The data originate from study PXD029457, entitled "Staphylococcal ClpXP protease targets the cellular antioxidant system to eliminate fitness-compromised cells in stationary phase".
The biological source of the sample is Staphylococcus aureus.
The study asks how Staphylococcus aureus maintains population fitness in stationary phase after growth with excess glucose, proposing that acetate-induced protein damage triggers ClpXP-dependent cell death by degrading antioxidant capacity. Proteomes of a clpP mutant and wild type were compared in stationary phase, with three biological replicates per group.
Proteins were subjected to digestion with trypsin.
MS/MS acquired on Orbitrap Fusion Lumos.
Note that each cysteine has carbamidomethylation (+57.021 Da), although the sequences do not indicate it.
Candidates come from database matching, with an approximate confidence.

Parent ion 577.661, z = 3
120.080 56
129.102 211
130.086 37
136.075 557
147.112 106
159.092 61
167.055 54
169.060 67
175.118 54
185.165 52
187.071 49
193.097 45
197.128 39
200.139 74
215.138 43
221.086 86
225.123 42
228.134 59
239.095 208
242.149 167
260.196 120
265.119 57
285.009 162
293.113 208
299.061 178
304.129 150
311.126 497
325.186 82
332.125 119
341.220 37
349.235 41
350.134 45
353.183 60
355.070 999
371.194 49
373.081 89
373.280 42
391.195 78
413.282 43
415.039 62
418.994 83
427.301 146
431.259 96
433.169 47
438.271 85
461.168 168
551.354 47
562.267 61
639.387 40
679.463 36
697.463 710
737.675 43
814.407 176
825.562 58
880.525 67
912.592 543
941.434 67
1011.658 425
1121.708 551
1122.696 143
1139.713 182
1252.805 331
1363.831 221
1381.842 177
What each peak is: 129.102 = y1-H2O | 130.086 = y1-NH3 | 136.075 = immonium Y | 147.112 = y1 | 169.060 = b2-H2O | 187.071 = b2 | 200.139 = internal QV-CO | 228.134 = internal QV | 242.149 = internal LQ | 260.196 = y2 | 265.119 = internal YE-CO | 293.113 = internal YE | 325.186 = internal PQV | 332.125 = b3-H2O | 341.220 = internal LQV | 349.235 = y6++ | 350.134 = b3 | 353.183 = internal ELQ-H2O | 371.194 = internal ELQ | 373.280 = y3 | 413.282 = y7++ | 438.271 = internal PQVI | 461.168 = b4-H2O | 551.354 = internal PQVII | 697.463 = y6 | 825.562 = y7 | 912.592 = y8 | 1011.658 = y9 | 1121.708 = y10-H2O | 1122.696 = y10-NH3 | 1139.713 = y10 | 1252.805 = y11 | 1363.831 = y12-H2O | 1381.842 = y12
Candidates, best first: {"EGYELQVSKPQVIIK": "99%"}
Formula: C79H131N19O24
Backbone bonds with an ion: 11 of 14